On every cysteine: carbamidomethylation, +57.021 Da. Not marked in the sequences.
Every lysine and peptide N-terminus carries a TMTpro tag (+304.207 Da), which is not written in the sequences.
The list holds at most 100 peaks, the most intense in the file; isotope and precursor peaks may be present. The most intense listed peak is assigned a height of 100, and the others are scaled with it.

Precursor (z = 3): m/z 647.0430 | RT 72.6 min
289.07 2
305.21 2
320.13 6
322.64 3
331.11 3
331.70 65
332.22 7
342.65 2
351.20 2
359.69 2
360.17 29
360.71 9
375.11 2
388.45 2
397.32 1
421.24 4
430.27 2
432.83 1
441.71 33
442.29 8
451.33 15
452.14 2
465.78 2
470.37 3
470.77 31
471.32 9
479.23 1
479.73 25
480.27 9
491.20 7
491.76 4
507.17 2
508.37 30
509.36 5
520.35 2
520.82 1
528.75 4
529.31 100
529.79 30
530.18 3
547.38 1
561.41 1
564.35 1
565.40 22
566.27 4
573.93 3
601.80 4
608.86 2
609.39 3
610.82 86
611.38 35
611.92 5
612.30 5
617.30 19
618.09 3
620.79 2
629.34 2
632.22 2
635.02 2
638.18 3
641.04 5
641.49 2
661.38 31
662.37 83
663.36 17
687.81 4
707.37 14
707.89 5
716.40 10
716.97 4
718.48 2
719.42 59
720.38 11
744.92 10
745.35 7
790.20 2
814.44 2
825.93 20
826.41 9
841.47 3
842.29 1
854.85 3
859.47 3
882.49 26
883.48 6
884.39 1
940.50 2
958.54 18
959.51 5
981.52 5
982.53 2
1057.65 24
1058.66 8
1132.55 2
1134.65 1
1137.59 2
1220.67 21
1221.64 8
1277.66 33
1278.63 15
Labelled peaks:
451.33 → y1
508.37 → y2
565.40 → y3
662.37 → y4
719.42 → y5
360.17 → y5^2+
882.49 → y6
441.71 → y6^2+
981.52 → y7
661.38 → b4
859.47 → b6
958.54 → b7
479.73 → b7^2+
1057.65 → b8
529.31 → b8^2+
1220.67 → b9
610.82 → b9^2+
1277.66 → b10
744.92 → b13^2+
841.47 → b6-H2O
940.50 → b7-H2O
470.77 → b7-H2O^2+
601.80 → b9-H2O^2+
707.37 → b12-H2O^2+
452.14 → y1 13C
509.36 → y2 13C
566.27 → y3 13C
663.36 → y4 13C
720.38 → y5 13C
842.29 → b6-H2O 13C
883.48 → y6 13C
959.51 → b7 13C
982.53 → y7 13C
1058.66 → b8 13C
1221.64 → b9 13C
Peptide: DAGLPTVVYGPGGK
Probability: 0.99
Modified residues: only the fixed ones
Intensity explained: 67%
Backbone bonds with an ion: 9 of 13
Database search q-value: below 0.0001
Protein match: Probable succinyl-diaminopimelate desuccinylase (KY5_0940c, A0A291Q371)
Residues: 356-369
Taxon: Streptomyces formicae
Order not fixed by the main ion series: D1-L4, P5-T6

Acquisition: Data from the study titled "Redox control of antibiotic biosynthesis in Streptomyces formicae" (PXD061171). Origin (species): Streptomyces formicae. Cleavage enzyme: trypsin. Mass spectrometer Orbitrap Eclipse, fragmentation CID. Fragment masses are of low resolution, good to about 0.5 m/z.